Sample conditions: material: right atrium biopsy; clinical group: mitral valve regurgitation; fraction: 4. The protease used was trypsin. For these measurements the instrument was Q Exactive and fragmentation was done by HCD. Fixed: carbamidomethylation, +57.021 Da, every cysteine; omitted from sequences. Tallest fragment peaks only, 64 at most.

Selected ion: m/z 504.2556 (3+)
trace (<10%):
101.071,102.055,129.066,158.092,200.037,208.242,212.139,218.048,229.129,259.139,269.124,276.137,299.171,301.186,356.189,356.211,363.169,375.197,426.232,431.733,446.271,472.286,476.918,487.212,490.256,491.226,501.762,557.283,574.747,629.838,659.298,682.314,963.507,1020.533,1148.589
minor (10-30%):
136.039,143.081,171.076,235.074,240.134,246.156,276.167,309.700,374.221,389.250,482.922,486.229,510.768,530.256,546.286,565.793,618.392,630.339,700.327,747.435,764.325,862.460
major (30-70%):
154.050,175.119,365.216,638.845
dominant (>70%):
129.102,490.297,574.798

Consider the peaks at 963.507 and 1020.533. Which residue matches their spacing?
For a gap of 57.026, the match is glycine (G), with residue mass 57.021.

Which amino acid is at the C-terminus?
R, that is, arginine.

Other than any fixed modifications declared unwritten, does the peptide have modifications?
Yes, modified as follows: oxidation on M2.

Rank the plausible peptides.
SM[Oxidation]KGAGTDEKTLTR, secure, 99%

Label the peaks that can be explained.
  101.07 internal-GA-CO
  102.06 imm. E
  129.07 internal-GA
  158.09 y1-NH3
  171.08 b2-CH4SO
  175.12 y1
  235.07 b2
  259.14 y2-NH3
  276.14 internal-M[Oxidation]K
  276.17 y2
  299.17 b3-CH4SO
  301.19 y5-NH3 2+
  309.70 y5 2+
  356.19 b4-CH4SO
  363.17 b3
  365.22 y6-H2O 2+
  374.22 y6 2+
  389.25 y3
  426.23 y12 3+
  431.73 y7 2+
  472.29 y4-H2O
  482.92 precursor-CH4SO 3+
  490.30 y4
  491.23 b5
  501.76 y9-H2O 2+
  510.77 y9 2+
  546.29 y10 2+
  565.79 y11-H2O 2+
  574.80 y11 2+
  618.39 y5
  629.84 y12-H2O 2+
  630.34 y12-H2O 2+ isotope
  638.85 y12 2+
  700.33 b8-CH4SO
  747.44 y6
  764.33 b8
  862.46 y7
  963.51 y8
  1020.53 y9
  1148.59 y11